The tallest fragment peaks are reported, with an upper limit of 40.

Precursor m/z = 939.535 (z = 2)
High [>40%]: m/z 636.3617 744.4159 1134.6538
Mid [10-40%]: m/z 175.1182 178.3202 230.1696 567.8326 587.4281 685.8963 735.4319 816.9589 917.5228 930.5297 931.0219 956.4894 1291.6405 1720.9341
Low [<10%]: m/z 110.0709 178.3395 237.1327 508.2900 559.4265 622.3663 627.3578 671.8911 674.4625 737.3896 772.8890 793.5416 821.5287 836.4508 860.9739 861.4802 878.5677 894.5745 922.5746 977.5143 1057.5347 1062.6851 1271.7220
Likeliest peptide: (+229.16)-K(+229.16)SFTPDHVVYAR (99%)
Monoisotopic mass: 1877.0565 Da
Intensity explained: 82%
Bonds covered: 10 of 11
Protein match: Caveolae-associated protein 1 (CAVIN1, Q6NZI2)
Residues: 299-310
Protein's organism: Homo sapiens
Stretches of unproven order: P5-D6
Identified fragments: 744.4159 y6, 636.3617 b7^2, 1134.6538 b6, 685.8963 b8^2, 567.8326 b6^2, 735.4319 b9^2, 230.1696 tag ion, 931.0219 precursor-17^2, 1291.6405 y11, 930.5297 precursor-18^2, 175.1182 y1, 587.4281 b1, 956.4894 y8, 816.9589 b10^2, 674.4625 b2, 922.5746 b4, 1271.7220 b7, 559.4265 a1, 627.3578 b7-18^2, 821.5287 b3, 508.2900 y4, 793.5416 a3, 237.1327 internal-HV, 110.0709 Imm-H, 1057.5347 y9

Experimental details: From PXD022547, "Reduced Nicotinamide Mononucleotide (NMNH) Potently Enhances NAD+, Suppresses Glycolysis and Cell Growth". The origin of the sample is Homo sapiens. The study tests whether reduced nicotinamide mononucleotide (NMNH) raises NAD+ and NADH more strongly than NMN and how it affects glycolysis, the TCA cycle and cell growth. Proteomics of human cultured cells treated with NMNH or control used TMT sixplex labelling, so each run holds a mix of conditions, apparently split into HPLC fractions. Sample details: material: cultured cells. Cleavage enzyme: trypsin. Which instrument and fragmentation? Orbitrap Fusion Lumos and HCD.